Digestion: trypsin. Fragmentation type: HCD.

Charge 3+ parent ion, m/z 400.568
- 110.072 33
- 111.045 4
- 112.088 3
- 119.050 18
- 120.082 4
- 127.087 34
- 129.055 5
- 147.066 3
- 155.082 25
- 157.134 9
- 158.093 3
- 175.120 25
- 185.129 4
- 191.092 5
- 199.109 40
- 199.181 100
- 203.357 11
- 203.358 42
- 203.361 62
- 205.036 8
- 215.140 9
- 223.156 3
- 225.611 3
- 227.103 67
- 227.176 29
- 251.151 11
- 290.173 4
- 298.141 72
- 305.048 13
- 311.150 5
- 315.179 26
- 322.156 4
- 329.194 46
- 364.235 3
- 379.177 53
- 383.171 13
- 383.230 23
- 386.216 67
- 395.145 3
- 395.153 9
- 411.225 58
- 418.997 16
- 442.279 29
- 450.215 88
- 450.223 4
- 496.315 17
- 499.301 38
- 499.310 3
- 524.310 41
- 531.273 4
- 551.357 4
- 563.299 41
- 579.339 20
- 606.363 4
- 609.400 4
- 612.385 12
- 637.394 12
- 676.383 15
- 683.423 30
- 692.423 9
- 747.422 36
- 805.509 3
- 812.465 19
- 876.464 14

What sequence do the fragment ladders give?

The precursor at m/z 400.568 with charge 3+ has a neutral mass of 1198.682 Da.

Beginning at water plus a proton (19.018), read the y ions from the C-terminus:
y1 175.120: +156.102 = R
y2 322.156: +147.036 = M(+15.99)
y3 379.177: +57.021 = G
y4 450.215: +71.038 = A
y5 563.299: +113.084 = L/I
y6 676.383: +113.084 = L/I
y7 747.422: +71.039 = A
y8 876.464: +129.042 = E
MH+ minus the last y ion: 323.23 = a gap of unknown composition

From the N-terminus, the b series, with one proton (1.007) as its origin:
b2 227.176: +226.169 = tentatively L/I + L/I
b? 524.310: +297.134 = a gap of unknown composition
b? 637.394: +113.084 = L/I

The complement of y 876.464 lies 97.06 from b 227.176: P

These steps get as far as [gap 226.169]PEALLAGM(+15.99)R, leaving the gaps open. Leu and Ile weigh the same, so both are written L.

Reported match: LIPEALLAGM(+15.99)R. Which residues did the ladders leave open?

226.169 Da is LI, whose residues add up to 226.168.
Its calculated mass is 1198.674 Da, and the precursor gives 1198.682.

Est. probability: 0.99
Interpreted peaks: 175.120 (y1), 322.156 (y2), 379.177 (y3), 450.215 (y4), 225.611 (y4 2+), 563.299 (y5), 676.383 (y6), 747.422 (y7), 876.464 (y8), 227.176 (b2), 524.310 (b5), 637.394 (b6), 158.093 (y1-NH3), 315.179 (y3-CH4SO), 386.216 (y4-CH4SO), 499.301 (y5-CH4SO), 612.385 (y6-CH4SO), 683.423 (y7-CH4SO), 812.465 (y8-CH4SO), 199.181 (a2), 496.315 (a5), 609.400 (a6), 298.141 (internal PEA), 411.225 (internal IPEA), 112.088 (imm(R-NH3))